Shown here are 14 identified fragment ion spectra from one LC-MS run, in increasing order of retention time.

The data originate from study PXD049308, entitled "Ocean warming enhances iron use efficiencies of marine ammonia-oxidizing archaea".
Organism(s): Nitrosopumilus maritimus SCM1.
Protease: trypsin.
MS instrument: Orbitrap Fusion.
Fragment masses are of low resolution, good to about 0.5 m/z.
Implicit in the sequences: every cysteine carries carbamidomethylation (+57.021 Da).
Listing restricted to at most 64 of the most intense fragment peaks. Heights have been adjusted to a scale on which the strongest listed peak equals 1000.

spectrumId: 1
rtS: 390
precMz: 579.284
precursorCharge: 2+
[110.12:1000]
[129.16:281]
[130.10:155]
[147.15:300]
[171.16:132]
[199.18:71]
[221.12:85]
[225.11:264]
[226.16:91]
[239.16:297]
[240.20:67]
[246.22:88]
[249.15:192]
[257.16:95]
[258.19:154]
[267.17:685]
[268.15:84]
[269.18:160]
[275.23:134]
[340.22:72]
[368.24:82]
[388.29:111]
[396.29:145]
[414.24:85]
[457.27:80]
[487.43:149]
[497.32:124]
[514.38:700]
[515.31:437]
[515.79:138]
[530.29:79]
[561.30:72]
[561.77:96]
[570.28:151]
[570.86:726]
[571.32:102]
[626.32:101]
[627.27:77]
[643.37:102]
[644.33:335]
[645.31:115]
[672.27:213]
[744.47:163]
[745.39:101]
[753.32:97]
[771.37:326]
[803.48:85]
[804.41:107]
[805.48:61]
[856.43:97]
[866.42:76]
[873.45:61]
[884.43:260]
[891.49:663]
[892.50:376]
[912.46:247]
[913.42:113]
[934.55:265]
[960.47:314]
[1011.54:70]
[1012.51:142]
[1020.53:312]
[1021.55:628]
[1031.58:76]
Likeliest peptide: HEFTEPGNVK
Match probability: 0.99
Modifications: none | Formula: C51H76N14O17 | Theoretical neutral mass: 1156.5513 Da | Share of listed intensity explained: 46% | From protein: Uncharacterized protein (Nmar_1758, A9A3V4)
What each peak is: 129.16 is y1-H2O, 147.15 is y1, 239.16 is a2, 246.22 is y2, 249.15 is b2-H2O, 267.17 is b2, 396.29 is b3-H2O, 414.24 is b3, 497.32 is b4-H2O or y5-NH3, 514.38 is y5, 570.28 is precursor-H2O^2, 626.32 is b5-H2O, 643.37 is y6, 644.33 is b5, 645.31 is b5+i, 744.47 is y7, 745.39 is y7+i, 873.45 is y8-H2O, 884.43 is a8, 891.49 is y8, 892.50 is y8+i, 912.46 is b8, 913.42 is b8+i, 1011.54 is b9, 1020.53 is y9

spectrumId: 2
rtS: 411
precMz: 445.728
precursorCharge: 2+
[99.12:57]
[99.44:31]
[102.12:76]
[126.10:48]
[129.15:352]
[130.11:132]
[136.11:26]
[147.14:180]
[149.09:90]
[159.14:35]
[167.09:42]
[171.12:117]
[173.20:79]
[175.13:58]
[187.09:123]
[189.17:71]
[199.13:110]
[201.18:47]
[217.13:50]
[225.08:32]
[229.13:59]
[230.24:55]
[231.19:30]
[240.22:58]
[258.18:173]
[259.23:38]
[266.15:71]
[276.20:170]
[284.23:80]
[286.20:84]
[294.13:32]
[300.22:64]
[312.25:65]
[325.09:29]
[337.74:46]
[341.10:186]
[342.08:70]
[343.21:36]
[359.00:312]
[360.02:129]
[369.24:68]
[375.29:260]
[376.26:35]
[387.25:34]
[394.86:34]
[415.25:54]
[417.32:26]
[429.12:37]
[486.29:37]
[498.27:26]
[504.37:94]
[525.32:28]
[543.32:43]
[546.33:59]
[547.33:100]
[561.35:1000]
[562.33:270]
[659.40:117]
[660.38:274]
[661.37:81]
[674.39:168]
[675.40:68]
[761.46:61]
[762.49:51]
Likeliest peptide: ESIGEVEK
Match probability: 0.99
Modifications: none | Formula: C37H63N9O16 | Theoretical neutral mass: 889.4393 Da | Share of listed intensity explained: 53% | From protein: Aldehyde dehydrogenase (Nmar_1608, A9A626)
What each peak is: 102.12 is a1, 129.15 is y1-H2O, 147.14 is y1, 189.17 is a2, 199.13 is b2-H2O, 217.13 is b2, 258.18 is y2-H2O, 276.20 is y2, 312.25 is b3-H2O, 337.74 is y6^2, 369.24 is b4-H2O, 375.29 is y3, 376.26 is y3+i, 387.25 is b4, 486.29 is y4-H2O, 498.27 is b5-H2O, 504.37 is y4, 543.32 is y5-H2O, 561.35 is y5, 562.33 is y5+i, 674.39 is y6, 675.40 is y6+i, 761.46 is y7

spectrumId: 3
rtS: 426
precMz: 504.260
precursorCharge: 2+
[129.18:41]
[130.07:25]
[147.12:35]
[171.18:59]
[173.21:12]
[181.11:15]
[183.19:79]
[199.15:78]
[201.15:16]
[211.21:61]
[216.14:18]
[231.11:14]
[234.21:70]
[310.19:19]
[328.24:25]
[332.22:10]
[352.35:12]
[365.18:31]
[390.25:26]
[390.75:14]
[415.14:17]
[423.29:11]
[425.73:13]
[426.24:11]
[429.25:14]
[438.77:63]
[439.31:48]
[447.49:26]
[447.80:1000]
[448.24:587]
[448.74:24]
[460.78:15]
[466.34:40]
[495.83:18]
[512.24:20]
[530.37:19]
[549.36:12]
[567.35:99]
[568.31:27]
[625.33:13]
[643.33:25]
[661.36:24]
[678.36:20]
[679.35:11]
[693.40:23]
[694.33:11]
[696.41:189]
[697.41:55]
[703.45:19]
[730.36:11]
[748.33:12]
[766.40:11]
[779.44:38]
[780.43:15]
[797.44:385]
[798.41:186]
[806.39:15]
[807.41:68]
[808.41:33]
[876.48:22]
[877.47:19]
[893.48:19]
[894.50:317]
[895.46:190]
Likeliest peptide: IPTETTMSK
Match probability: 0.99
Modifications: none | Formula: C42H74N10O16S | Theoretical neutral mass: 1006.5005 Da | Share of listed intensity explained: 65% | From protein: H(+)-transporting two-sector ATPase (Nmar_1700, A9A2R9)
What each peak is: 129.18 is y1-H2O, 147.12 is y1, 183.19 is a2, 211.21 is b2, 234.21 is y2, 365.18 is y3, 447.80 is y8^2, 466.34 is y4, 567.35 is y5, 568.31 is y5+i, 643.33 is b6, 678.36 is y6-H2O, 696.41 is y6, 697.41 is y6+i, 779.44 is y7-H2O, 797.44 is y7, 798.41 is y7+i, 876.48 is y8-H2O, 894.50 is y8, 895.46 is y8+i

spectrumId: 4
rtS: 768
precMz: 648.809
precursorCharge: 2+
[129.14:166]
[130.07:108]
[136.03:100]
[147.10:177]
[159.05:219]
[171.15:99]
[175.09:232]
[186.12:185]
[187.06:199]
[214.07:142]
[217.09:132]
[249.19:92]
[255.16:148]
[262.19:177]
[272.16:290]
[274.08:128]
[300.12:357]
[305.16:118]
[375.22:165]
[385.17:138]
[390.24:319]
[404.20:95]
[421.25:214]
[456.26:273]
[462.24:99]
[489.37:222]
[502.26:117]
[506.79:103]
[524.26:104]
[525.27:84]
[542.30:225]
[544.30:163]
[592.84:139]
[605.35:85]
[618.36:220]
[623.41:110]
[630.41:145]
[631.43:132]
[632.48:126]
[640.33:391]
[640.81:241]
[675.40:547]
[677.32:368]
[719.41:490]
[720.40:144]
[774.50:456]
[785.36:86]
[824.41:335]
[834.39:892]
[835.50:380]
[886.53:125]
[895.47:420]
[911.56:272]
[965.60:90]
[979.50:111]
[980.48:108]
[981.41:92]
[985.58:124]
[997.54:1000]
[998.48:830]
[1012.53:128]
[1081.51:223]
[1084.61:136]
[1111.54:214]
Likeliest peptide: ADIYDTEVSQR
Match probability: 0.99
Modifications: none | Formula: C54H85N15O22 | Theoretical neutral mass: 1295.5994 Da | Share of listed intensity explained: 36% | From protein: histidine kinase (Nmar_0460, A9A170)
What each peak is: 136.03 is imm(Y), 159.05 is a2, 175.09 is y1, 187.06 is b2, 272.16 is a3, 300.12 is b3, 390.24 is y3, 489.37 is y4, 618.36 is y5, 719.41 is y6, 720.40 is y6+i, 834.39 is y7, 835.50 is y7+i, 979.50 is y8-H2O, 997.54 is y8

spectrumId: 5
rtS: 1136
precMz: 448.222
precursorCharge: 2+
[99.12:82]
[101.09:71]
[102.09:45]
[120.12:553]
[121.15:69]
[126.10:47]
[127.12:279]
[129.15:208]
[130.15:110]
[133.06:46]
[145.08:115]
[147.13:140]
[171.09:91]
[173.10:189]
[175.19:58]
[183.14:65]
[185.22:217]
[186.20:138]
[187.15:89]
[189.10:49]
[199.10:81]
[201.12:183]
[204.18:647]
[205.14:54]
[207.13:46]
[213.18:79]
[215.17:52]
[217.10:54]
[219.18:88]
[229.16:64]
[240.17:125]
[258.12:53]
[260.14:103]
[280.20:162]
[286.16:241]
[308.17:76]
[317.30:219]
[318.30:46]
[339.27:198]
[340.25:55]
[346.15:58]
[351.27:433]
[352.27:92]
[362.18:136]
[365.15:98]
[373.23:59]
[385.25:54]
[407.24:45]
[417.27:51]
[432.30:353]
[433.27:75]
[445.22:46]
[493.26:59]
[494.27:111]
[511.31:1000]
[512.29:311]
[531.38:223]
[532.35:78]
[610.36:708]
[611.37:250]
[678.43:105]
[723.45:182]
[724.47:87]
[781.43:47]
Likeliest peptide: GDLVCFGK
Match probability: 0.99
Modifications: only the fixed ones | Formula: C39H62N10O12S | Theoretical neutral mass: 894.4269 Da | Share of listed intensity explained: 56% | From protein: Aminotransferase class-III (Nmar_0148, A9A1S7)
What each peak is: 120.12 is imm(F), 129.15 is y1-H2O, 145.08 is a2, 147.13 is y1, 173.10 is b2, 204.18 is y2, 258.12 is a3, 286.16 is b3, 351.27 is y3, 352.27 is y3+i, 362.18 is y6^2, 385.25 is b4, 493.26 is y4-H2O, 494.27 is y4-NH3, 511.31 is y4, 512.29 is y4+i, 610.36 is y5, 611.37 is y5+i, 723.45 is y6, 724.47 is y6+i

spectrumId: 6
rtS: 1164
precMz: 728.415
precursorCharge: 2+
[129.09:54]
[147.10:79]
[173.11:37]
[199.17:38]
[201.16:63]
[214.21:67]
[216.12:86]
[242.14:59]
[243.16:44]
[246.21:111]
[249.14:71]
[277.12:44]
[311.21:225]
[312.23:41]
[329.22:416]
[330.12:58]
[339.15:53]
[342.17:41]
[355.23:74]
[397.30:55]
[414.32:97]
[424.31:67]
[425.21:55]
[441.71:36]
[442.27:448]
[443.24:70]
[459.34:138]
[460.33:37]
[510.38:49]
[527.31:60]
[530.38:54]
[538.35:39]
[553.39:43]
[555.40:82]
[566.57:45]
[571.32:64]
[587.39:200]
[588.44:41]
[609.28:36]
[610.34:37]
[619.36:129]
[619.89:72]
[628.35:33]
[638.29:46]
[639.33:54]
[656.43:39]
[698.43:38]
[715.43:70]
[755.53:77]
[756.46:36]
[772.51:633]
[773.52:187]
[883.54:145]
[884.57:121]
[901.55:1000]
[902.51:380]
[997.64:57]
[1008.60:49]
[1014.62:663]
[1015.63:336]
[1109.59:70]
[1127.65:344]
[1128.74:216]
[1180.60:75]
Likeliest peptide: LSQLIEGQGANVVK
Match probability: 0.99
Modifications: none | Formula: C63H110N18O21 | Theoretical neutral mass: 1454.8093 Da | Share of listed intensity explained: 81% | From protein: Serine--pyruvate transaminase (Nmar_1731, A9A2V0)
What each peak is: 129.09 is y1-H2O, 147.10 is y1, 173.11 is a2, 201.16 is b2, 246.21 is y2, 311.21 is b3-H2O, 329.22 is b3, 414.32 is a4, 424.31 is b4-H2O, 442.27 is b4, 443.24 is b4+i, 459.34 is y4, 460.33 is y4+i, 527.31 is a5, 530.38 is y5, 538.35 is b5-NH3, 555.40 is b5, 587.39 is y6, 588.44 is y6+i, 619.36 is y12-H2O^2, 628.35 is y12^2, 656.43 is a6, 698.43 is y7-NH3, 715.43 is y7, 755.53 is y8-NH3, 756.46 is y8-NH3+i, 772.51 is y8, 773.52 is y8+i, 883.54 is y9-H2O, 901.55 is y9, 902.51 is y9+i, 1014.62 is y10, 1015.63 is y10+i, 1109.59 is y11-H2O, 1127.65 is y11, 1128.74 is y11+i

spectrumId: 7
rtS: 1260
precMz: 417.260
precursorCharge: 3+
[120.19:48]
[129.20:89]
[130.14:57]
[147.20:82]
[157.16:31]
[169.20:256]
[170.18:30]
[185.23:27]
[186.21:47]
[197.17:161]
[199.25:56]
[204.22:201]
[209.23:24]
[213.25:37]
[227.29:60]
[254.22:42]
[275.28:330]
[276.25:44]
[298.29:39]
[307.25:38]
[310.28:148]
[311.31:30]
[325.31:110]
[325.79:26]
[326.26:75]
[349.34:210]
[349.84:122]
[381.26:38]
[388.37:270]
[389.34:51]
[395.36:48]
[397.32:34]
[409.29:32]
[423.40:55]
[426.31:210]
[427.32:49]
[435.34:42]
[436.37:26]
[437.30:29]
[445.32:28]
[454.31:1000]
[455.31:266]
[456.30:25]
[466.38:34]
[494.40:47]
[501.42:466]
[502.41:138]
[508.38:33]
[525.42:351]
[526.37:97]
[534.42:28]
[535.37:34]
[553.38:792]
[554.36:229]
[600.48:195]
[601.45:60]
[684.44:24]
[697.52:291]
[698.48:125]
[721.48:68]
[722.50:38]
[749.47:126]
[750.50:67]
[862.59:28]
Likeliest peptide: RPAEVPVLLAGK
Match probability: 0.99
Modifications: none | Formula: C57H100N16O15 | Theoretical neutral mass: 1248.7554 Da | Share of listed intensity explained: 75% | From protein: Succinate--CoA ligase [ADP-forming] subunit alpha (sucD, A9A4P2)
What each peak is: 129.20 is a1 or y1-H2O, 147.20 is y1, 186.21 is y2-H2O, 204.22 is y2, 254.22 is b2, 275.28 is y3, 307.25 is b3-H2O, 325.31 is b3, 325.79 is b6^2, 349.34 is y7^2, 388.37 is y4, 389.34 is y4+i, 426.31 is a4, 437.30 is b4-NH3, 454.31 is b4, 455.31 is b4+i, 501.42 is y5, 502.41 is y5+i, 525.42 is a5, 535.37 is b5-H2O, 553.38 is b5, 554.36 is b5+i, 600.48 is y6, 601.45 is y6+i, 697.52 is y7, 698.48 is y7+i, 749.47 is b7, 750.50 is b7+i, 862.59 is b8

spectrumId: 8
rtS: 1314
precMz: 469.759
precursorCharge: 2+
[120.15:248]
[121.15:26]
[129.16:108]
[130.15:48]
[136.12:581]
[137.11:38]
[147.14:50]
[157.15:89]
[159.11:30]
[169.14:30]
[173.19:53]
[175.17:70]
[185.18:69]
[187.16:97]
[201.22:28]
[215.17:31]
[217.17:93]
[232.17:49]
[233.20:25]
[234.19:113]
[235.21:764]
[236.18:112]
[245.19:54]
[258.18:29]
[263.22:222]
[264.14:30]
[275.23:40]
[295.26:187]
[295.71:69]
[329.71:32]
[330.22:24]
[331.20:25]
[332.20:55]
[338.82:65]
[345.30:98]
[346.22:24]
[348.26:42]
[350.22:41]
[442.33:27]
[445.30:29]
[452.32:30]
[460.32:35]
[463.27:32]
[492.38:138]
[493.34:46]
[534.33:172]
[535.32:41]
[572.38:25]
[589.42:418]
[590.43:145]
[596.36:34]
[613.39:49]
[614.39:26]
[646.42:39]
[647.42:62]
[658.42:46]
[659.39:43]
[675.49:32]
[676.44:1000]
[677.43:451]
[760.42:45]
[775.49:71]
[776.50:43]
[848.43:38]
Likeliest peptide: YVSPFIGR
Match probability: 0.99
Modifications: none | Formula: C45H67N11O11 | Theoretical neutral mass: 937.5022 Da | Share of listed intensity explained: 62% | From protein: Probable transaldolase (tal, A9A413)
What each peak is: 120.15 is imm(F), 157.15 is y1-H2O, 175.17 is y1, 215.17 is y2-NH3, 232.17 is y2, 235.21 is a2, 245.19 is b2-H2O, 263.22 is b2, 295.26 is y5^2, 332.20 is b3-H2O, 345.30 is y3, 350.22 is b3, 492.38 is y4, 493.34 is y4+i, 572.38 is y5-NH3, 589.42 is y5, 590.43 is y5+i, 658.42 is y6-H2O, 676.44 is y6, 677.43 is y6+i, 775.49 is y7, 776.50 is y7+i

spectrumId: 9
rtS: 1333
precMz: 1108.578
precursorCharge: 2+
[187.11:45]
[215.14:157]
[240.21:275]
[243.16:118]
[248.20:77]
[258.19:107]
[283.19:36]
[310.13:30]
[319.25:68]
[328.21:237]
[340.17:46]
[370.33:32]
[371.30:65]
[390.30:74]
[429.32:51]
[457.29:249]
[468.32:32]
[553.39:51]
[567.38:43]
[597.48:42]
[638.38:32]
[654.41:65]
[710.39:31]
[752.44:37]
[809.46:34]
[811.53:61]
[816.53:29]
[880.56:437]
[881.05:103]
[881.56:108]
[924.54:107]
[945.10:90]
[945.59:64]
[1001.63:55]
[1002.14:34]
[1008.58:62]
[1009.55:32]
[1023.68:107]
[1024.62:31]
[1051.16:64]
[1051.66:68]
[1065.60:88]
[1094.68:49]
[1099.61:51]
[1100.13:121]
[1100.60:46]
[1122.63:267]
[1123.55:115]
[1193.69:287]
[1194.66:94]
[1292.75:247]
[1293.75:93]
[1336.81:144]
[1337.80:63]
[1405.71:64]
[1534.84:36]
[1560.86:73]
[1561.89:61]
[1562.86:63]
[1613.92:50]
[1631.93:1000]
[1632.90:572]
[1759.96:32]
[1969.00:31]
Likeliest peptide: DVIEKPEIVAGGGAPETYAATK
Match probability: 0.99
Modifications: none | Formula: C98H158N24O34 | Theoretical neutral mass: 2215.1372 Da | Share of listed intensity explained: 78% | From protein: Thermosome (Nmar_1792, A9A3Y8)
What each peak is: 187.11 is a2, 215.14 is b2, 248.20 is y2, 310.13 is b3-H2O, 319.25 is y3, 328.21 is b3, 390.30 is y4, 429.32 is a4, 457.29 is b4, 553.39 is y5, 567.38 is b5-H2O, 597.48 is y13^2, 654.41 is y6, 811.53 is b7, 816.53 is y17^2, 880.56 is y8, 924.54 is b8, 945.10 is y19^2, 1001.63 is y20^2, 1008.58 is y10, 1009.55 is y10+i, 1023.68 is b9, 1024.62 is b9+i, 1051.16 is y21^2, 1065.60 is y11, 1094.68 is b10, 1099.61 is precursor-H2O^2, 1122.63 is y12, 1123.55 is y12+i, 1193.69 is y13, 1194.66 is y13+i, 1292.75 is y14, 1293.75 is y14+i, 1336.81 is b14, 1337.80 is b14+i, 1534.84 is y16, 1562.86 is b16, 1613.92 is y17-H2O, 1631.93 is y17, 1632.90 is y17+i, 1759.96 is y18, 1969.00 is b20

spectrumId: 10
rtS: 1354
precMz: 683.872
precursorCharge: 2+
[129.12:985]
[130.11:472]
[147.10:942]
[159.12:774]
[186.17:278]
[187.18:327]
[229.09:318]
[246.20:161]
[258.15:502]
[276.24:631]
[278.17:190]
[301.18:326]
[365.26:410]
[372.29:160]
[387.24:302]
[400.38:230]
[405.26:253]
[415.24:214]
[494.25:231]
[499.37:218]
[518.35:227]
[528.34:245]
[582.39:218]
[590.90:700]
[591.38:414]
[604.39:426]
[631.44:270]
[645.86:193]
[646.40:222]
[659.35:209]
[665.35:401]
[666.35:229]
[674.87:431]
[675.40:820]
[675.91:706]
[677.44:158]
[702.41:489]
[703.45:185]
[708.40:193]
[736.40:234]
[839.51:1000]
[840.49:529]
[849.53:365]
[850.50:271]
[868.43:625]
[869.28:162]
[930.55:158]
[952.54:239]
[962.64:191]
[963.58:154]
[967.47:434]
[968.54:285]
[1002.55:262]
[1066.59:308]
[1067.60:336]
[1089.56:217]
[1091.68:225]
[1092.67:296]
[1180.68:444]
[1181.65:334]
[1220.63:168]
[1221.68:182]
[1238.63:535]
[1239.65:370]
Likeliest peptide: SVNNLHALLEEK
Match probability: 0.99
Modifications: none | Formula: C59H99N17O20 | Theoretical neutral mass: 1365.7252 Da | Share of listed intensity explained: 53% | From protein: TATA-box-binding protein (tbp, A9A365)
What each peak is: 129.12 is y1-H2O, 147.10 is y1, 159.12 is a2, 187.18 is b2, 276.24 is y2, 301.18 is b3, 387.24 is a4 or y3-H2O, 405.26 is y3, 415.24 is b4, 518.35 is y4, 528.34 is b5, 590.90 is y10^2, 631.44 is y5, 665.35 is b6, 666.35 is b6+i, 674.87 is precursor-H2O^2, 702.41 is y6, 703.45 is y6+i, 708.40 is a7, 736.40 is b7, 839.51 is y7, 840.49 is y7+i, 849.53 is b8, 952.54 is y8, 962.64 is b9, 1066.59 is y9, 1091.68 is b10, 1180.68 is y10, 1181.65 is y10+i, 1220.63 is b11

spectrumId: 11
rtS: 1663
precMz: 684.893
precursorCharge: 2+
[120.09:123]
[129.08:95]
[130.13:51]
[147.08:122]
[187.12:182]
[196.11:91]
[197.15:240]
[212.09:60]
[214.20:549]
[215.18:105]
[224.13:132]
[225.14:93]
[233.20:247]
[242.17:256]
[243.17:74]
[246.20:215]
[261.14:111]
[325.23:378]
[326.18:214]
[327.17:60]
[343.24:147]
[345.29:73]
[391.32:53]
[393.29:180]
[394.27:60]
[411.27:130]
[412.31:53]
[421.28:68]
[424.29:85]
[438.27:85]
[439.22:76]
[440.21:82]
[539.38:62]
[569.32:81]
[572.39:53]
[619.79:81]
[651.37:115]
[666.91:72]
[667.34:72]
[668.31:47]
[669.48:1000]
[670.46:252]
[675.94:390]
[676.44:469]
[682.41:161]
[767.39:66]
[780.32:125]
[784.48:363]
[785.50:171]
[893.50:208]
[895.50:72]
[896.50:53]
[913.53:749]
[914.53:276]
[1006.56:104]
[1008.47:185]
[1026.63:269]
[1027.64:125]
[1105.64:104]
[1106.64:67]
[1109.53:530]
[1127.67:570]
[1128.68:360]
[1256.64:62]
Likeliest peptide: QLTIEDPNLVVK
Match probability: 0.99
Modifications: none | Formula: C61H105N15O20 | Theoretical neutral mass: 1367.7660 Da | Share of listed intensity explained: 63% | From protein: Elongation factor 2 (fusA, A9A4F5)
What each peak is: 129.08 is y1-H2O, 147.08 is y1, 214.20 is a2, 224.13 is b2-H2O, 242.17 is b2, 246.20 is y2, 325.23 is b3-H2O, 343.24 is b3, 345.29 is y3, 438.27 is b4-H2O, 572.39 is y5, 669.48 is y6, 670.46 is y6+i, 675.94 is precursor-H2O^2, 682.41 is b6-H2O, 767.39 is y7-NH3, 780.32 is b7-NH3, 784.48 is y7, 785.50 is y7+i, 893.50 is b8-H2O, 895.50 is y8-H2O, 913.53 is y8, 914.53 is y8+i, 1006.56 is b9-H2O, 1026.63 is y9, 1027.64 is y9+i, 1105.64 is b10-H2O, 1127.67 is y10, 1128.68 is y10+i

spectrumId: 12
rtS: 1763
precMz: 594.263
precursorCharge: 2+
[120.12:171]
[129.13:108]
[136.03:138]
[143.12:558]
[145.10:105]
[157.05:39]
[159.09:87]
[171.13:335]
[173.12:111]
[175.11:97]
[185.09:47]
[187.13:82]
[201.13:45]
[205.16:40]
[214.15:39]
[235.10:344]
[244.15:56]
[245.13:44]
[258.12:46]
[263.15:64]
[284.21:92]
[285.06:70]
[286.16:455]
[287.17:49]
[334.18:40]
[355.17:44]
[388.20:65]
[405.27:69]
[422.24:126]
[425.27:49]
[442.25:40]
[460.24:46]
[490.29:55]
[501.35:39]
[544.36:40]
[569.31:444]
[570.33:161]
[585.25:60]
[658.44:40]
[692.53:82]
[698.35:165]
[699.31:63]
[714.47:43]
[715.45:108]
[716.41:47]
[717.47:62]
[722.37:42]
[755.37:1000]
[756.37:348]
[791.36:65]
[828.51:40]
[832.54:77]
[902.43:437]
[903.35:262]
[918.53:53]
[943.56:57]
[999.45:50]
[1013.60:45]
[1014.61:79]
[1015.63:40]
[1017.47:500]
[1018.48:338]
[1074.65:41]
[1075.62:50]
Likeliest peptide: GLDFGEFCSR
Match probability: 0.99
Modifications: only the fixed ones | Formula: C51H74N14O17S | Theoretical neutral mass: 1186.5077 Da | Share of listed intensity explained: 66% | From protein: Peptidase (Nmar_0333, A9A445)
What each peak is: 120.12 is imm(F), 143.12 is a2, 171.13 is b2, 175.11 is y1, 244.15 is y2-H2O, 258.12 is a3, 286.16 is b3, 422.24 is y3, 490.29 is b5, 569.31 is y4, 570.33 is y4+i, 698.35 is y5, 699.31 is y5+i, 755.37 is y6, 756.37 is y6+i, 902.43 is y7, 903.35 is y7+i, 999.45 is y8-H2O, 1013.60 is b9, 1017.47 is y8, 1018.48 is y8+i

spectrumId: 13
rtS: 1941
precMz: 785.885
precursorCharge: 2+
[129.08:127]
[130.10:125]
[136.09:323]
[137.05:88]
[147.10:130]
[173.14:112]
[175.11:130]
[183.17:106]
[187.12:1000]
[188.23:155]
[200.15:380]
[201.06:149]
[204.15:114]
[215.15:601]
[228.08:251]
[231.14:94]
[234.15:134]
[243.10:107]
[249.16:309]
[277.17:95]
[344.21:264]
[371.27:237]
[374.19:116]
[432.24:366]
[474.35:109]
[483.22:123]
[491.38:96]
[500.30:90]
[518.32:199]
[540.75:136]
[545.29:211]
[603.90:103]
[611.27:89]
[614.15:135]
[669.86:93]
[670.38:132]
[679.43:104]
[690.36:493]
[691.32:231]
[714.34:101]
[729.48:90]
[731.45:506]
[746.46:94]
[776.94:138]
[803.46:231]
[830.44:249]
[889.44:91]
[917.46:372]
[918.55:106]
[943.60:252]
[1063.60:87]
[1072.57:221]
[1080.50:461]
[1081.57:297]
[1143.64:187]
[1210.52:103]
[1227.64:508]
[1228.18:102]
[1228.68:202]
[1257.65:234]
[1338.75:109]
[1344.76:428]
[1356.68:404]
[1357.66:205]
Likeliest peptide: TIEFYNLGDFHSK
Match probability: 0.99
Modifications: none | Formula: C73H103N17O22 | Theoretical neutral mass: 1569.7464 Da | Share of listed intensity explained: 50% | From protein: Beta-lactamase domain protein (Nmar_1358, A9A2L5)
What each peak is: 129.08 is y1-H2O, 136.09 is imm(Y), 147.10 is y1, 187.12 is a2, 215.15 is b2, 234.15 is y2, 344.21 is b3, 371.27 is y3, 491.38 is b4, 500.30 is y4-H2O, 518.32 is y4, 540.75 is y9^2, 690.36 is y6, 691.32 is y6+i, 776.94 is precursor-H2O^2, 803.46 is y7, 917.46 is y8, 918.55 is y8+i, 1080.50 is y9, 1081.57 is y9+i, 1227.64 is y10, 1356.68 is y11, 1357.66 is y11+i

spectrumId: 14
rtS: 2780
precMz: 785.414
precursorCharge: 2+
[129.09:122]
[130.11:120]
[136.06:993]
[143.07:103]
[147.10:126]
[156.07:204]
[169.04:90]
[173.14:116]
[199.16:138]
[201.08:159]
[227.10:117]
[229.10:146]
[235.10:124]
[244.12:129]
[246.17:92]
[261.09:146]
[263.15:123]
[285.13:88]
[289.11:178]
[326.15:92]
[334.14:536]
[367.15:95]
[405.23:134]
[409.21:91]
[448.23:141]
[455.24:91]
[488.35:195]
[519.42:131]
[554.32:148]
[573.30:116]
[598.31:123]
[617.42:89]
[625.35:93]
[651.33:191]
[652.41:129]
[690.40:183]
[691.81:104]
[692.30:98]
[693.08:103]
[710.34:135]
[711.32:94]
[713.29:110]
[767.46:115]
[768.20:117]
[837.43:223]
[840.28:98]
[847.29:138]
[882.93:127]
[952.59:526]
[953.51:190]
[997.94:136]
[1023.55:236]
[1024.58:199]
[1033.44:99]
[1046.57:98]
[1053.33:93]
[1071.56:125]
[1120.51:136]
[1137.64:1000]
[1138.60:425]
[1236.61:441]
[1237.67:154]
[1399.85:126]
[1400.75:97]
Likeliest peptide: GLYVNADSVYDLLK
Match probability: 0.99
Modifications: none | Formula: C72H112N16O23 | Theoretical neutral mass: 1568.8086 Da | Share of listed intensity explained: 52% | From protein: Arginine--tRNA ligase (argS, A9A493)
What each peak is: 129.09 is y1-H2O, 136.06 is imm(Y), 143.07 is a2, 147.10 is y1, 334.14 is b3, 405.23 is a4, 488.35 is y4, 651.33 is y5, 837.43 is y7, 952.59 is y8, 953.51 is y8+i, 1023.55 is y9, 1120.51 is y10-NH3, 1137.64 is y10, 1138.60 is y10+i, 1236.61 is y11, 1237.67 is y11+i, 1399.85 is y12, 1400.75 is y12+i